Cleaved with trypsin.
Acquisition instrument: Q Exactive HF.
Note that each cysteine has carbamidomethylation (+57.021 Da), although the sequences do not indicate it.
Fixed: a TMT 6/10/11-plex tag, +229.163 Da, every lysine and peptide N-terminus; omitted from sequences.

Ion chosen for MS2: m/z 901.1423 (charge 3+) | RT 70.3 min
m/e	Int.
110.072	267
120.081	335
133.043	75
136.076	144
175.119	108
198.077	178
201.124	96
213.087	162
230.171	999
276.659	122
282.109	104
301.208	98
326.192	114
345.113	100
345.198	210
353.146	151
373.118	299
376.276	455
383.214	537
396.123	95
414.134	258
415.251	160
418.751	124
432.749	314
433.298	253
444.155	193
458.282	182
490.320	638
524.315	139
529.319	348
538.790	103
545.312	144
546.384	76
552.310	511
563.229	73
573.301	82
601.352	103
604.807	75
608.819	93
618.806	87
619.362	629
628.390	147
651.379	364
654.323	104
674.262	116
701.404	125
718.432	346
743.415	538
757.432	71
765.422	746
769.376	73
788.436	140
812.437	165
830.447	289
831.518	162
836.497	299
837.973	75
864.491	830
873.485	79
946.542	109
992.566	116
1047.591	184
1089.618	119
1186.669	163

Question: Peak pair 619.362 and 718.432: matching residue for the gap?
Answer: For a gap of 99.070, the match is valine (V), with residue mass 99.068.

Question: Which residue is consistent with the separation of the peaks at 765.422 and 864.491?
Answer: The spacing comes out at 99.069. That corresponds to valine (V), residue mass 99.068.

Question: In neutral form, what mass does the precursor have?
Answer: The m/z less the proton mass (1.00728), all multiplied by 3, is 2700.405 Da.

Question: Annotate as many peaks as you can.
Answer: y1 (376.276); y2 (433.298); y3 (490.320); y4 (619.362); y5 (718.432); y6 (831.518); y7 (946.542); y8 (1047.591); b1 (301.208); b2 (415.251); b3 (552.310); b3++ (276.659); b4 (651.379); b4++ (326.192); b5 (765.422); b5++ (383.214); b6 (864.491); b6++ (432.749); b8++ (538.790); b9++ (618.806); b10++ (654.323); y4-H2O (601.352); y5-NH3 (701.404); b12-H2O++ (769.376); a3 (524.315); a6 (836.497); int(TV) (201.124); int(PD) (213.087); int(PDC) (373.118); int(PDCA) (444.155); imm H (110.072); imm F (120.081); imm C(cam) (133.043); whole tag (230.171)

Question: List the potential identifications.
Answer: ANHVNVPDCAFTVTDLVEGGK [0.99]

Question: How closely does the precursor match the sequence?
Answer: Calculated m/z 901.1388 implies an error of +3.8 ppm.

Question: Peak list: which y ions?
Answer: y1, y2, y3, y4, y5, y6, y7 and y8.

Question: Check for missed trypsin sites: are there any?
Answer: No missed cleavages.